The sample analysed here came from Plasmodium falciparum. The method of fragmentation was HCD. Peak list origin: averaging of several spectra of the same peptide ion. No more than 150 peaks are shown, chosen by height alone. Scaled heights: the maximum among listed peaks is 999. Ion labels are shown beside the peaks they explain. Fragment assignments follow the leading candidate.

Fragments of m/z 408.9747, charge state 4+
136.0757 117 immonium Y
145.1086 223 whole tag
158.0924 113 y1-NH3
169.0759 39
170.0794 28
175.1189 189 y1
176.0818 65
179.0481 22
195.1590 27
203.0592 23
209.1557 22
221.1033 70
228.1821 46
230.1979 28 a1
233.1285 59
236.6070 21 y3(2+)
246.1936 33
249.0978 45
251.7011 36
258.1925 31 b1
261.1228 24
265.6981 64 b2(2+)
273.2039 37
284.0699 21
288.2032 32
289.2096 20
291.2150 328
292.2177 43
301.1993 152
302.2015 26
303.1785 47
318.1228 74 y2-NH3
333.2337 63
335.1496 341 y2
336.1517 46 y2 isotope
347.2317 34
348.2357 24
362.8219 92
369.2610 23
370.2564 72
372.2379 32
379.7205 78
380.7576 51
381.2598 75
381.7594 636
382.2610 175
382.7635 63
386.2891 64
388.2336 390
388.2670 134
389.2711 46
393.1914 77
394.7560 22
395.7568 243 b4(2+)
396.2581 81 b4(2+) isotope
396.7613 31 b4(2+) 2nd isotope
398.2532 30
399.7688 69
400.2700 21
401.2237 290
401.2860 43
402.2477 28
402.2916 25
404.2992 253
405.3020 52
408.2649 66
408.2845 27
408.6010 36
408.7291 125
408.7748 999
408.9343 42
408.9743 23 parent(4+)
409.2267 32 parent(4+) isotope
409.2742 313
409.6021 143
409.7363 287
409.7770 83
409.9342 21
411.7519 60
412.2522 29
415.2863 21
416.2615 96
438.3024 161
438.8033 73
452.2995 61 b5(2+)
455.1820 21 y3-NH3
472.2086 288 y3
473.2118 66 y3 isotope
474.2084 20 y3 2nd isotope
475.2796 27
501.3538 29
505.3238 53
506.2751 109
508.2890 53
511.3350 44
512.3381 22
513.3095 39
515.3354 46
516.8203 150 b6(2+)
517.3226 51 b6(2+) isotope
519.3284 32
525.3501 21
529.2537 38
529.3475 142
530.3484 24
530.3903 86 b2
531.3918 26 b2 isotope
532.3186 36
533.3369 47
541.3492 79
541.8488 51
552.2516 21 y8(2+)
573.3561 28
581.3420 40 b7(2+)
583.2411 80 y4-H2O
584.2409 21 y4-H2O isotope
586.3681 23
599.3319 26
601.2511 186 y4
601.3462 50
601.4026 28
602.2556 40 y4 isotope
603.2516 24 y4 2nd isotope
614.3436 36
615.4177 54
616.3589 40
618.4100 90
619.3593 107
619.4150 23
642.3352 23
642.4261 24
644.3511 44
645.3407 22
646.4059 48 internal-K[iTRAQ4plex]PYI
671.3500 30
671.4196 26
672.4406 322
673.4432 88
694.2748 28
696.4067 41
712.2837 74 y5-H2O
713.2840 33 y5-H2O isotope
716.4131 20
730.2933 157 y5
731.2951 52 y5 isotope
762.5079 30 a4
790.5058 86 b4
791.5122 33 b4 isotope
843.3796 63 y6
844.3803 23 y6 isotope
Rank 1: [iTRAQ4plex]-LK[iTRAQ4plex]PYIEEHC[Carbamidomethyl]R, 99%
Modifications: an iTRAQ 4-plex tag on the N-terminus, an iTRAQ 4-plex tag on K2 and carbamidomethylation on C9 | Molecular formula: C67[13C]6H117N19[15N]2O19S | Share of listed intensity explained: 28% | Bond coverage: 8 of 9 | Residues whose order the peaks leave open: P3-Y4